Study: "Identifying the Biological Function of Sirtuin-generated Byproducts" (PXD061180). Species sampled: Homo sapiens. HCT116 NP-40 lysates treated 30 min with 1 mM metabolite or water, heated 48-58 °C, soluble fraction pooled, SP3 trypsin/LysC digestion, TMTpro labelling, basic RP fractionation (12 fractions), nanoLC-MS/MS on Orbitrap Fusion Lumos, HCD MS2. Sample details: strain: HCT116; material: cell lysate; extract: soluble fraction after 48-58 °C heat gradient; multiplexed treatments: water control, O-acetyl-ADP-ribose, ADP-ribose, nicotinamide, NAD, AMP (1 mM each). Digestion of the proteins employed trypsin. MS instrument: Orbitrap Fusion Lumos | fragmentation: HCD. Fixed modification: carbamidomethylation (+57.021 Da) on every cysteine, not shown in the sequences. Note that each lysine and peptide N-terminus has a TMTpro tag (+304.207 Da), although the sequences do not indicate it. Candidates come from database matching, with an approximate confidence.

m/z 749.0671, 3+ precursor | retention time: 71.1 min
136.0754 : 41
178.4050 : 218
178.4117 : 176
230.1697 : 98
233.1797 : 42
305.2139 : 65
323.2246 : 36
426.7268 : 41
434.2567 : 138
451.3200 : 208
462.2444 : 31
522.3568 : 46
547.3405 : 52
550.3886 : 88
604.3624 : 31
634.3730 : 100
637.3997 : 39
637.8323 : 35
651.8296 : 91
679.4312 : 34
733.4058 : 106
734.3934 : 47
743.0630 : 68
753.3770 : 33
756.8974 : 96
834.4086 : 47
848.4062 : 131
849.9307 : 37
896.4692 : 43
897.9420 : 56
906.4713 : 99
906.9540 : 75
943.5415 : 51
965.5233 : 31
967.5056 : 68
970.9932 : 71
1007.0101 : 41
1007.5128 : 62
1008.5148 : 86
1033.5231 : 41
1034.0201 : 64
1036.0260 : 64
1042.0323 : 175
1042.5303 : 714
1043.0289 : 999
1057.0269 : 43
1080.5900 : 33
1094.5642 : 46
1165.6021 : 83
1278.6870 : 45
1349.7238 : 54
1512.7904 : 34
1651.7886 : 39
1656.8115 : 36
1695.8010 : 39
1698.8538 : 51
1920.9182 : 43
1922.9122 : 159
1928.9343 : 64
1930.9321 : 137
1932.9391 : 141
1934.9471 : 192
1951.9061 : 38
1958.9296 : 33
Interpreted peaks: y1 +K 451.3200 | y2 +V 550.3886 | y3 +E 679.4312 | y5 +YT 943.5415 | y6 +E(na) 1094.5642 | y7 +A 1165.6021 | y8 +L 1278.6870 | y9 +A 1349.7238 | y10 +Y 1512.7904 | y10^2 756.8974 | y12 +GE 1698.8538 | y12^2 849.9307 | y13^2 +L 906.4713 | b1 +E 434.2567 | b2 +L 547.3405 | b3 +G 604.3624 | b4 +E 733.4058 | b5 +Y 896.4692 | b6 +A 967.5056 | b7 +L 1080.5900 | b12 1695.8010 | precursor-H2O^3 743.0630 | Imm-Y 136.0754 | cleaved tag 305.2139
Likeliest peptide: ELGEYALAEYTEVK + a sodium ion in place of a proton (+21.982 Da) (site open), 0.90
Protein match: Retinaldehyde dehydrogenase 3 (ALDH1A3, P47895)
Residues: 488-501
Species: Homo sapiens